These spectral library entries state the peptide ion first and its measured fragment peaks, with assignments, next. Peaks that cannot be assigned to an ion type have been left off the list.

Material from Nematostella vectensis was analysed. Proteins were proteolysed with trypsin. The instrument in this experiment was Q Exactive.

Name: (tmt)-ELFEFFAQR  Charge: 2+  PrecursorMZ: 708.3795
  moz: 101.071, abundance: 11, ion: Q immonium
  moz: 112.087, abundance: 9, ion: R-NH3 immonium
  moz: 120.081, abundance: 100, ion: F immonium
  moz: 158.092, abundance: 15, ion: y1-NH3
  moz: 175.118, abundance: 78, ion: y1
  moz: 200.102, abundance: 11, ion: internal AQ
  moz: 230.169, abundance: 53, ion: cleaved tag
  moz: 286.150, abundance: 18, ion: y2-NH3
  moz: 331.217, abundance: 24, ion: a1
  moz: 357.187, abundance: 10, ion: y3-NH3
  moz: 359.212, abundance: 51, ion: b1
  moz: 444.300, abundance: 9, ion: a2
  moz: 472.296, abundance: 28, ion: b2
  moz: 619.363, abundance: 22, ion: b3
  moz: 668.349, abundance: 30, ion: y5
  moz: 720.410, abundance: 9, ion: a4
  moz: 748.405, abundance: 71, ion: b4
  moz: 797.391, abundance: 9, ion: y6
  moz: 867.478, abundance: 10, ion: a5
  moz: 895.473, abundance: 57, ion: b5
  moz: 944.460, abundance: 22, ion: y7
  moz: 1014.547, abundance: 8, ion: a6
  moz: 1042.541, abundance: 27, ion: b6
  moz: 1057.543, abundance: 36, ion: y8
  moz: 1113.579, abundance: 17, ion: b7
Estimated confidence: 99%

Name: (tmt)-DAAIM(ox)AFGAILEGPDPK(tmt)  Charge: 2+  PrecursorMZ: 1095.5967
  moz: 120.081, abundance: 2, ion: F immonium
  moz: 230.169, abundance: 23, ion: cleaved tag
  moz: 345.196, abundance: 7, ion: b1
  moz: 376.274, abundance: 8, ion: y1
  moz: 388.238, abundance: 2, ion: a2
  moz: 416.232, abundance: 7, ion: b2
  moz: 459.275, abundance: 2, ion: a3
  moz: 473.327, abundance: 100, ion: y2
  moz: 487.269, abundance: 17, ion: b3
  moz: 572.358, abundance: 6, ion: a4
  moz: 600.353, abundance: 11, ion: b4
  moz: 683.389, abundance: 8, ion: b5-CH4SO
  moz: 742.426, abundance: 7, ion: y5
  moz: 747.387, abundance: 4, ion: b5
  moz: 754.427, abundance: 5, ion: b6-CH4SO
  moz: 818.425, abundance: 3, ion: b6
  moz: 871.469, abundance: 2, ion: y6
  moz: 901.495, abundance: 4, ion: b7-CH4SO
  moz: 958.516, abundance: 3, ion: b8-CH4SO
  moz: 965.489, abundance: 2, ion: b7
  moz: 984.553, abundance: 3, ion: y7
  moz: 1029.552, abundance: 5, ion: b9-CH4SO
  moz: 1093.548, abundance: 4, ion: b9
  moz: 1142.637, abundance: 4, ion: b10-CH4SO
  moz: 1206.638, abundance: 2, ion: b10
  moz: 1384.765, abundance: 2, ion: b12-CH4SO
  moz: 1653.859, abundance: 2, ion: b15-CH4SO
Estimated confidence: 99%

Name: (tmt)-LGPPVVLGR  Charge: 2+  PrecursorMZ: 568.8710
  moz: 112.087, abundance: 9, ion: R-NH3 immonium
  moz: 158.092, abundance: 12, ion: y1-NH3
  moz: 175.118, abundance: 37, ion: y1
  moz: 215.113, abundance: 12, ion: y2-NH3
  moz: 230.169, abundance: 100, ion: cleaved tag
  moz: 315.258, abundance: 26, ion: a1
  moz: 328.197, abundance: 7, ion: y3-NH3
  moz: 343.253, abundance: 30, ion: b1
  moz: 400.274, abundance: 30, ion: b2
  moz: 665.450, abundance: 9, ion: a5
  moz: 693.447, abundance: 41, ion: b5
  moz: 737.464, abundance: 20, ion: y7
  moz: 792.515, abundance: 29, ion: b6
  moz: 794.485, abundance: 48, ion: y8
  moz: 905.598, abundance: 6, ion: b7
Estimated confidence: 99%

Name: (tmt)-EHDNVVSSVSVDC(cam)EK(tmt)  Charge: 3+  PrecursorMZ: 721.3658
  moz: 159.112, abundance: 10, ion: internal VS-CO
  moz: 187.107, abundance: 8, ion: internal VS
  moz: 230.170, abundance: 17, ion: cleaved tag
  moz: 256.129, abundance: 5, ion: internal VSS-H2O
  moz: 274.139, abundance: 3, ion: internal VSS
  moz: 376.275, abundance: 21, ion: y1
  moz: 496.271, abundance: 4, ion: b2
  moz: 505.317, abundance: 12, ion: y2
  moz: 611.297, abundance: 14, ion: b3
  moz: 665.347, abundance: 26, ion: y3
  moz: 697.345, abundance: 9, ion: a4
  moz: 708.312, abundance: 3, ion: b4-NH3
  moz: 725.340, abundance: 100, ion: b4
  moz: 780.374, abundance: 31, ion: y4
  moz: 796.414, abundance: 52, ion: a5
  moz: 806.398, abundance: 3, ion: b5-H2O
  moz: 824.408, abundance: 83, ion: b5
  moz: 879.442, abundance: 10, ion: y5
  moz: 895.482, abundance: 9, ion: a6
  moz: 923.476, abundance: 26, ion: b6
  moz: 966.474, abundance: 24, ion: y6
  moz: 992.498, abundance: 12, ion: b7-H2O
  moz: 1010.509, abundance: 6, ion: b7
  moz: 1065.543, abundance: 3, ion: y7
  moz: 1079.531, abundance: 10, ion: b8-H2O
  moz: 1097.541, abundance: 3, ion: b8
  moz: 1239.605, abundance: 6, ion: y9
  moz: 1265.627, abundance: 5, ion: b10-H2O
Estimated confidence: 99%

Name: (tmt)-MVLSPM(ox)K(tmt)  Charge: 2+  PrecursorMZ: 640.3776
  moz: 230.169, abundance: 100, ion: cleaved tag
  moz: 333.214, abundance: 17, ion: a1
  moz: 361.209, abundance: 52, ion: b1
  moz: 376.274, abundance: 21, ion: y1
  moz: 432.282, abundance: 19, ion: a2
  moz: 460.277, abundance: 48, ion: b2
  moz: 556.363, abundance: 51, ion: y3-CH4SO
  moz: 573.360, abundance: 38, ion: b3
  moz: 620.361, abundance: 13, ion: y3
  moz: 643.394, abundance: 36, ion: y4-CH4SO
  moz: 660.392, abundance: 40, ion: b4
  moz: 707.392, abundance: 7, ion: y4
  moz: 756.477, abundance: 27, ion: y5-CH4SO
  moz: 855.545, abundance: 20, ion: y6-CH4SO
Estimated confidence: 99%

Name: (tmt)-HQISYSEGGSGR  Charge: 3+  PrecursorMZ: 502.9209
  moz: 101.071, abundance: 22, ion: Q immonium
  moz: 102.055, abundance: 5, ion: E immonium
  moz: 112.087, abundance: 4, ion: R-NH3 immonium
  moz: 136.075, abundance: 49, ion: Y immonium
  moz: 158.092, abundance: 9, ion: y1-NH3
  moz: 175.118, abundance: 11, ion: y1
  moz: 189.086, abundance: 6, ion: internal SE-CO
  moz: 215.113, abundance: 5, ion: y2-NH3
  moz: 217.081, abundance: 5, ion: internal SE
  moz: 223.107, abundance: 15, ion: internal SY-CO
  moz: 230.169, abundance: 18, ion: cleaved tag
  moz: 251.101, abundance: 5, ion: internal SY
  moz: 302.144, abundance: 4, ion: y3-NH3
  moz: 339.231, abundance: 11, ion: a1
  moz: 367.227, abundance: 60, ion: b1
  moz: 376.192, abundance: 7, ion: y4
  moz: 416.186, abundance: 5, ion: y5-NH3
  moz: 433.213, abundance: 48, ion: y5
  moz: 467.290, abundance: 18, ion: a2
  moz: 495.285, abundance: 100, ion: b2
  moz: 544.244, abundance: 6, ion: y6-H2O
  moz: 580.373, abundance: 36, ion: a3
  moz: 608.368, abundance: 20, ion: b3
  moz: 649.286, abundance: 39, ion: y7
  moz: 667.405, abundance: 4, ion: a4
  moz: 677.390, abundance: 42, ion: b4-H2O
  moz: 695.400, abundance: 28, ion: b4
  moz: 812.349, abundance: 16, ion: y8
  moz: 881.370, abundance: 4, ion: y9-H2O
  moz: 899.380, abundance: 20, ion: y9
  moz: 1123.499, abundance: 18, ion: y11-NH3
Estimated confidence: 99%